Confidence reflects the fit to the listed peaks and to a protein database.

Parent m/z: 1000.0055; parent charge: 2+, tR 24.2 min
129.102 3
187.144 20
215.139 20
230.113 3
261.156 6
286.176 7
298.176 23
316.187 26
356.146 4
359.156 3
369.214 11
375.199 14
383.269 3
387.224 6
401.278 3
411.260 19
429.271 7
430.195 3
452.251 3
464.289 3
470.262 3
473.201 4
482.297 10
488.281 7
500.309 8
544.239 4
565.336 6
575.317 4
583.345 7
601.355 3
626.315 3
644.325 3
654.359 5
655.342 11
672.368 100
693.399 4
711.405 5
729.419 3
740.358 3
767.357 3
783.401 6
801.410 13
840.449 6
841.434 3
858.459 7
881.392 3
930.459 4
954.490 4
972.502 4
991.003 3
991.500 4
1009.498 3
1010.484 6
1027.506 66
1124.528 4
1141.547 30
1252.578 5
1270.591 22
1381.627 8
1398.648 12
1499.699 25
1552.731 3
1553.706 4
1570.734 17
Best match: TITIATQENPEEPSLNNK
Conf.: 0.99
Mods: none
Matched intensity: 92%
Cleavages seen: 15 of 17
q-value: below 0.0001
Organism: Cellulophaga lytica
Observed mass: 1997.996 Da
Assignments:
y6 672.368
y9 1027.506
y10 1141.547
b3 316.187
y13 1499.699
b3-H2O 298.176
y11 1270.591
a2 187.144
b2 215.139
b4-H2O 411.260
y14 1570.734
y3 375.199
y7 801.410
y12 1398.648
y6-NH3 655.342
b5-H2O 482.297
b5 500.309
y12-NH3 1381.627
b6-H2O 583.345
b8 858.459
TIA internal 286.176
b4 429.271
y4 488.281
y9-NH3 1010.484
TIAT internal 387.224
b8-H2O 840.449
y7-H2O 783.401
y2 261.156
y6-H2O 654.359
b7-H2O 711.405
y11-H2O 1252.578
y8 930.459
y10-NH3 1124.528
b9 972.502
b9-H2O 954.490
precursor-H2O 2+ isotope 991.500
y5 575.317
y14-NH3 1553.706
PEE internal 356.146
TQEN internal 473.201
y14-H2O 1552.731
b6 601.355
TQ internal 230.113
ATQE internal 430.195
y9-H2O 1009.498
b8-NH3 841.434
precursor-H2O 2+ 991.003
y1-H2O 129.102
b7 729.419
a4 401.278
TQE internal 359.156

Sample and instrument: Organisms in this study: Cellulophaga lytica and Pseudosulfitobacter pseudonitzschiae. Proteins were proteolysed with trypsin. Instrument = Orbitrap Exploris 480; fragmentation = HCD.